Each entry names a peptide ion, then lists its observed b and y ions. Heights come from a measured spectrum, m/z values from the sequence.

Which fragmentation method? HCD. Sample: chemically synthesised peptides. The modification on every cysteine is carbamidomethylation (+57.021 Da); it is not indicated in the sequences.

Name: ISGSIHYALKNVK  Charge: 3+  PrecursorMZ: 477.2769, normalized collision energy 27
147.113 22 y(1)
201.123 62 b(2)
246.181 11 y(2)
360.224 18 y(3)
418.255 11 y(7)^2
486.785 73 y(8)^2
488.319 13 y(4)
543.327 21 y(9)^2
586.843 19 y(10)^2
595.320 12 b(6)
601.403 13 y(5)
615.354 344 y(11)^2
658.870 999 y(12)^2
672.440 43 y(6)
829.420 16 b(8)
835.504 59 y(7)
972.562 30 y(8)

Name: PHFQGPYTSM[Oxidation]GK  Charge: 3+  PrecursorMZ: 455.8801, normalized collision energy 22
147.113 40 y(1)
204.134 40 y(2)
219.604 20 y(4)^2
235.119 174 b(2)
255.627 51 b(4)^2
270.128 152 y(5)^2
284.137 94 b(5)^2
332.664 317 b(6)^2
351.170 51 y(3)
382.187 50 b(3)
400.186 859 y(7)^2
414.195 115 b(7)^2
428.697 237 y(8)^2
438.202 451 y(4)
464.719 125 b(8)^2
492.726 13 y(9)^2
510.246 184 b(4)
539.249 999 y(5)
566.261 15 y(10)^2
567.267 866 b(5)
634.790 26 y(11)^2
664.320 34 b(6)
702.313 428 y(6)
799.365 96 y(7)
827.383 89 b(7)
856.387 39 y(8)

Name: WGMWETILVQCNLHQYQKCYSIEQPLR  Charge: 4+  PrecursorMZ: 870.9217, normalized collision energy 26
175.119 86 y(1)
244.108 914 b(2)
375.149 540 b(3)
385.256 132 y(3)
513.314 148 y(4)
561.228 162 b(4)
583.287 50 y(9)^2
617.305 26 y(14)^3
642.357 198 y(5)
647.335 112 y(10)^2
690.270 175 b(5)
711.364 32 y(11)^2
746.358 105 y(17)^3
755.441 148 y(6)
789.044 261 y(18)^3
791.318 42 b(6)
792.896 89 y(12)^2
822.067 424 y(19)^3
826.050 29 b(19)^3
842.473 277 y(7)
856.925 102 y(13)^2
859.762 999 y(20)^3
897.456 514 y(21)^3
904.402 93 b(7)
925.454 251 y(14)^2
931.139 757 y(22)^3
974.153 617 y(23)^3
1005.536 190 y(8)
1017.486 60 b(8)
1036.179 633 y(24)^3
1039.018 116 y(16)^2
1079.860 130 y(25)^3
1094.509 68 b(17)^2
1098.867 232 y(26)^3
1116.555 50 b(9)
1119.033 225 y(17)^2
1165.567 126 y(9)
1183.062 354 y(18)^2
1232.597 246 y(19)^2
1289.139 218 y(20)^2
1345.681 71 y(21)^2
1396.205 58 y(22)^2

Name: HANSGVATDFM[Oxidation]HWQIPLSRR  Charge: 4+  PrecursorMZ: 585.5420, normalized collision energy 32
175.119 844 y(1)
209.103 999 b(2)
314.698 115 y(5)^2
319.156 139 b(7)^2
398.228 211 y(9)^3
467.200 991 b(5)
496.263 183 y(11)^3
528.309 676 y(8)^2
566.268 989 b(6)
568.288 796 y(13)^3
591.967 364 y(14)^3
596.839 871 y(9)^2
637.305 492 b(7)
670.356 390 y(10)^2
743.890 331 y(11)^2
801.404 521 y(12)^2
851.928 410 y(13)^2
853.380 379 b(9)
887.446 651 y(14)^2
965.491 502 y(16)^2

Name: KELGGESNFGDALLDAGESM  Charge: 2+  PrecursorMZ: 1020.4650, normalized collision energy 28
150.058 337 y(1)
237.090 918 y(2)
258.145 56 b(2)
366.133 169 y(3)
371.229 223 b(3)
423.154 153 y(4)
428.250 155 b(4)
494.192 347 y(5)
567.757 204 b(11)^2
603.275 556 b(12)^2
609.218 305 y(6)
614.314 272 b(6)
659.817 435 b(13)^2
701.346 286 b(7)
722.303 342 y(7)
773.873 999 b(15)^2
809.391 357 b(16)^2
815.389 447 b(8)
835.387 119 y(8)
837.902 268 b(17)^2
902.423 209 b(18)^2
962.458 433 b(9)
1134.506 304 b(11)
1205.543 504 b(12)
1318.627 676 b(13)
1431.711 491 b(14)
1546.738 281 b(15)

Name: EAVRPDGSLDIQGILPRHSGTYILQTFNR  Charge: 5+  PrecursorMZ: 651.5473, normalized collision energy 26
175.119 85 y(1)
201.087 47 b(2)
269.143 35 y(4)^2
289.162 117 y(2)
333.172 59 y(5)^2
389.714 101 y(6)^2
436.230 364 y(3)
520.754 68 b(10)^2
527.788 43 y(8)^2
537.278 999 y(4)
577.296 61 b(11)^2
606.822 41 y(10)^2
639.355 48 y(16)^3
641.325 61 b(12)^2
650.338 89 y(11)^2
658.362 204 y(17)^3
665.337 946 y(5)
669.836 57 b(13)^2
700.371 27 b(20)^3
701.048 133 y(18)^3
725.358 46 b(7)
726.378 47 b(14)^2
734.054 65 b(21)^3
738.743 58 y(19)^3
777.085 242 y(20)^3
778.421 481 y(6)
782.920 40 b(15)^2
788.408 195 b(22)^3
812.390 95 b(8)
814.780 55 y(21)^3
826.103 127 b(23)^3
845.445 177 y(14)^2
863.798 46 b(24)^3
891.505 94 y(7)
901.987 97 y(15)^2
987.039 112 y(17)^2
1040.501 103 b(10)

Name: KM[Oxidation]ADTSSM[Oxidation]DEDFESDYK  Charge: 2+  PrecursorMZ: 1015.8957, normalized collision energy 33
147.113 252 y(1)
276.138 175 b(2)
310.176 999 y(2)
425.203 123 y(3)
462.202 253 b(4)
512.235 418 y(4)
563.249 47 b(5)
641.278 186 y(5)
788.346 389 y(6)
903.373 178 y(7)
1032.416 211 y(8)
1147.443 75 y(9)
1243.445 122 b(11)
1381.510 73 y(11)
1468.542 50 y(12)
1569.590 56 y(13)